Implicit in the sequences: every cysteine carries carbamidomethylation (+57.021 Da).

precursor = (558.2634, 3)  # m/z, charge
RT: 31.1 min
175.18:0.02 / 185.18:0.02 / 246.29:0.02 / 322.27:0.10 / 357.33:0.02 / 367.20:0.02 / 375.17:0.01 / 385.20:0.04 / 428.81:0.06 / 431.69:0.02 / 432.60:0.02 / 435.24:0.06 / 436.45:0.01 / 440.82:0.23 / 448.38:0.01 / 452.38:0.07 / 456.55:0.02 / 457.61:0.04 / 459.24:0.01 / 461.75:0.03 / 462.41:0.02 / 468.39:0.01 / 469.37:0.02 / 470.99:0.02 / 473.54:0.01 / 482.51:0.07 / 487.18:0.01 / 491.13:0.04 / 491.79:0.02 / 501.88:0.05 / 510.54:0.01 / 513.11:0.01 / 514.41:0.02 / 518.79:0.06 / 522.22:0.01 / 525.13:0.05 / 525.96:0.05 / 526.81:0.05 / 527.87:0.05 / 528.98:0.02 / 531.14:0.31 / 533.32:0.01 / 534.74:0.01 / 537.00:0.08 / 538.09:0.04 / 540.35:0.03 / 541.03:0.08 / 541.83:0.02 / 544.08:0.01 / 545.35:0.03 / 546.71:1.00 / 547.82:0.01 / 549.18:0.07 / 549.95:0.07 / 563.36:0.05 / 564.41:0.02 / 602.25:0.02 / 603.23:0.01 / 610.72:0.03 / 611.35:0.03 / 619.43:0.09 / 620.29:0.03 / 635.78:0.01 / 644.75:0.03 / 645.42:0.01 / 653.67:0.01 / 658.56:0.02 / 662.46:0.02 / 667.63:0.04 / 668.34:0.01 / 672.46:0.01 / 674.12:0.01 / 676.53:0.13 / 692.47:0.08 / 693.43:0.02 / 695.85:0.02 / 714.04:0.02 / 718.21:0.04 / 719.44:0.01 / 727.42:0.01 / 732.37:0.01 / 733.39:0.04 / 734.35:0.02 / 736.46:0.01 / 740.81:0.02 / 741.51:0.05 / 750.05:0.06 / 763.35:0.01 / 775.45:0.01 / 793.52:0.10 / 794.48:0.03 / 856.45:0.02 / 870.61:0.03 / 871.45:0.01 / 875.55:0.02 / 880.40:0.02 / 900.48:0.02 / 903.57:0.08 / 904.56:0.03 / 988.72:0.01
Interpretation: RVESM[Oxidation]NM[Oxidation]TEQIFR
Posterior probability: 99%
Could also be: -
Modifications: oxidation on M5 and oxidation on M7 | Monoisotopic mass: 1671.7709 Da | Error: -1.5 ppm | Explained intensity: 44% | Bonds covered: 7 of 12 | Source protein: Transcription termination/antitermination protein NusG (nusG, P0C1S3) | Organism: Staphylococcus aureus | Stretches of unproven order: R1-E3, S4-M5, Q10-I11, F12-R13
Explained peaks: y2 = 322.27, b3 = 385.20, b7(2+) = 440.82, y4-18 = 545.35, b9-18(2+) = 546.71, y4 = 563.36, y4 13C = 564.41, b5 = 619.43, b5 13C = 620.29, b11(2+) = 676.53, y5 = 692.47, y5 13C = 693.43, b6 = 733.39, b6 13C = 734.35, y6 = 793.52, y6 13C = 794.48, b7 = 880.40

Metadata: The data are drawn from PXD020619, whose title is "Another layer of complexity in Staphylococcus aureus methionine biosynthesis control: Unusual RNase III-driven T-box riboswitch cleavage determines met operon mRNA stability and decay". The sample analysed here came from Staphylococcus aureus subsp. aureus str. Newman. Glass-bead lysis, TCEP reduction, iodoacetamide alkylation, tryptic in-solution digest, C18 ZipTip desalting; nanoLC (20 cm C18, 180 min acetonitrile gradient) on Orbitrap Elite/Velos Pro, full scan at 60,000 resolution, top-20 CID MS/MS in ion trap. Digestion protease: trypsin. Fragmented using CID. Fragments were measured at unit resolution, so match them within 0.5 m/z.